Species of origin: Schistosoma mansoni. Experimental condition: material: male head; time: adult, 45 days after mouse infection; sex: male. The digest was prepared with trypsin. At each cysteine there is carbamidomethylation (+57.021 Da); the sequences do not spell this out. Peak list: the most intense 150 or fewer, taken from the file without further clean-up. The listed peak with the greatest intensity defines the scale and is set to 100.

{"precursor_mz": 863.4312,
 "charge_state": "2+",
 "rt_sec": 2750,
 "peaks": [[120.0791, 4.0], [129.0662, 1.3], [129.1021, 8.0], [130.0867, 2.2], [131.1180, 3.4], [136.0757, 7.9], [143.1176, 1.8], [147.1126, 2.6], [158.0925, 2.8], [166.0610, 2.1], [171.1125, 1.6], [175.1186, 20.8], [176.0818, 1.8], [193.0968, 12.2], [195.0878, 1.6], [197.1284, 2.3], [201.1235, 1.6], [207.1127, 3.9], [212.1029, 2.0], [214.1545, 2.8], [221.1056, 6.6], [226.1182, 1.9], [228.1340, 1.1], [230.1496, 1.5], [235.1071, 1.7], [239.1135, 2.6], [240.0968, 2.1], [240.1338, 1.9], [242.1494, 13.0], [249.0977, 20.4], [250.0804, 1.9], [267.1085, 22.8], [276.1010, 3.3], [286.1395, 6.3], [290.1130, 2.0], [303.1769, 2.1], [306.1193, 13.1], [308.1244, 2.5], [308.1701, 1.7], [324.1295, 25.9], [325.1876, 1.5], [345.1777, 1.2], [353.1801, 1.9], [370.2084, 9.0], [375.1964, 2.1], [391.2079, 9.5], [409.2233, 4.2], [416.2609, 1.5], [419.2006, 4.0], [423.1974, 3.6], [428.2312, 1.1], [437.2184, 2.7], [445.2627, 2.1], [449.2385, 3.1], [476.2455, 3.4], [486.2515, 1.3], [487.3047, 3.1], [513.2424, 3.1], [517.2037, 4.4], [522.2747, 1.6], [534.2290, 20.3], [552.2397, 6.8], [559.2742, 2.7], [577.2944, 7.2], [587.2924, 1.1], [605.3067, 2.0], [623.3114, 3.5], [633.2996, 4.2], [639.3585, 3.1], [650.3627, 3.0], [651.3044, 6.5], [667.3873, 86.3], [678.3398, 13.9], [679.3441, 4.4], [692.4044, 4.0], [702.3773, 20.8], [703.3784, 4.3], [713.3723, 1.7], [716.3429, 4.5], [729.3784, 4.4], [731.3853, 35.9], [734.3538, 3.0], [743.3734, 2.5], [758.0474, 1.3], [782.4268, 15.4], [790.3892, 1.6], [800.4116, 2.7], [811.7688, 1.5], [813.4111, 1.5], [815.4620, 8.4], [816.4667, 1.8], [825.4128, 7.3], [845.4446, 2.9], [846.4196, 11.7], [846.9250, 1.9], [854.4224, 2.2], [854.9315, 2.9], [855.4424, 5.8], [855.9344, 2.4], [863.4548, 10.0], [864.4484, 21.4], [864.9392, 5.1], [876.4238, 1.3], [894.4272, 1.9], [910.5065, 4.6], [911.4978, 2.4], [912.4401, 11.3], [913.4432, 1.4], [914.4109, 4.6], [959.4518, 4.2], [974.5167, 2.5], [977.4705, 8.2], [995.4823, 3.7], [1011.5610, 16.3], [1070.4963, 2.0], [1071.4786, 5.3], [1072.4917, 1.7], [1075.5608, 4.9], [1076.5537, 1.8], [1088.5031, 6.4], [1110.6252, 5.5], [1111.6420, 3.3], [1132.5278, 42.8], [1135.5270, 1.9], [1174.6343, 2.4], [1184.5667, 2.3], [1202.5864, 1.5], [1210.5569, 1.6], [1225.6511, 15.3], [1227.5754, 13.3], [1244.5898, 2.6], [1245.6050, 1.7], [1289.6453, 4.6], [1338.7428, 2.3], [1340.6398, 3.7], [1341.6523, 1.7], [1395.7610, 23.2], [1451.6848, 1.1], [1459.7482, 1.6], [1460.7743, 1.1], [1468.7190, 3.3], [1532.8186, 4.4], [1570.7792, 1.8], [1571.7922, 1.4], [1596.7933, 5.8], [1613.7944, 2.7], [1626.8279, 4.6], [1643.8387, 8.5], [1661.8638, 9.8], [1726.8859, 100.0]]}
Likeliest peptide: EHGIDVTKDPM[Oxidation]ALQR [confident, 99%]
Chemical formula: C72H120N22O25S | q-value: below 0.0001 | Observed mass: 1724.848 Da
Peak annotations:
158.0925 → y1-NH3
175.1186 → y1
239.1135 → a2
249.0977 → b2-H2O
267.1085 → b2
286.1395 → int(GID)
303.1769 → y2
306.1193 → b3-H2O
308.1701 → int(HGI)
324.1295 → b3
345.1777 → int(TKD)
416.2609 → y3
419.2006 → b4-H2O
423.1974 → int(HGID)
437.2184 → b4
487.3047 → y4
534.2290 → b5-H2O
552.2397 → b5
623.3114 → a6
633.2996 → b6-H2O
651.3044 → b6
667.3873 → y6-CH4SO
731.3853 → y6
734.3538 → b7-H2O
790.3892 → y14-NH3^2
846.4196 → y7
854.4224 → p-H2O^2
854.9315 → p-NH3^2
910.5065 → y8-CH4SO
974.5167 → y8
977.4705 → b9-H2O
995.4823 → b9
1011.5610 → y9-CH4SO
1075.5608 → y9
1110.6252 → y10-CH4SO
1174.6343 → y10
1225.6511 → y11-CH4SO
1289.6453 → y11
1338.7428 → y12-CH4SO
1395.7610 → y13-CH4SO
1459.7482 → y13
1532.8186 → y14-CH4SO
1596.7933 → y14